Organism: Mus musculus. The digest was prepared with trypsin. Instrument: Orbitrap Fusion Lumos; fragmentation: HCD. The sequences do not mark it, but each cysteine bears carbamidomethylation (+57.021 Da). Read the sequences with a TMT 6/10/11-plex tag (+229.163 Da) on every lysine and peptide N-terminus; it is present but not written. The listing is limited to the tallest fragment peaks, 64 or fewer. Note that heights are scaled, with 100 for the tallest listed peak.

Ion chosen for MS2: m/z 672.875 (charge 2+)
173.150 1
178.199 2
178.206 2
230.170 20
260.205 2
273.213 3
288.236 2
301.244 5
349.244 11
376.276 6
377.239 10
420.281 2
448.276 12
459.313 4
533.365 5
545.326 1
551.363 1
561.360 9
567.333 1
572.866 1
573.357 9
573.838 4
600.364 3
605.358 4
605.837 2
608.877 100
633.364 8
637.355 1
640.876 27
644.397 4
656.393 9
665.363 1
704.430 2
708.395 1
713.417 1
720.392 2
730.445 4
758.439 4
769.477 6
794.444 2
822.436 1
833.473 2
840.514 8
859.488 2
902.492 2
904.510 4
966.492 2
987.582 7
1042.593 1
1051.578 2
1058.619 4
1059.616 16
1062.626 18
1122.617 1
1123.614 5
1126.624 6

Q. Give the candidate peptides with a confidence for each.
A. {"FALM(+15.99)NM(+15.99)K": "99%"}

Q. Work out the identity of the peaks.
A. [(376.276, "y1+"), (637.355, "y3+"), (377.239, "b1+"), (448.276, "b2+"), (561.360, "b3+"), (708.395, "b4+"), (822.436, "b5+"), (459.313, "y2-CH4SO+"), (573.357, "y3-CH4SO+"), (720.392, "y4-CH4SO+"), (833.473, "y5-CH4SO+"), (904.510, "y6-CH4SO+"), (644.397, "b4-CH4SO+"), (758.439, "b5-CH4SO+"), (349.244, "a1+"), (420.281, "a2+"), (533.365, "a3+"), (794.444, "a5+"), (640.876, "precursor-CH4SO++"), (230.170, "intact tag")]

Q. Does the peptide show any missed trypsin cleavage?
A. None.

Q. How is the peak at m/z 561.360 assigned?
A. m/z 561.360 is labelled b3+, which refers to the first 3 residues (FAL), charge 1+.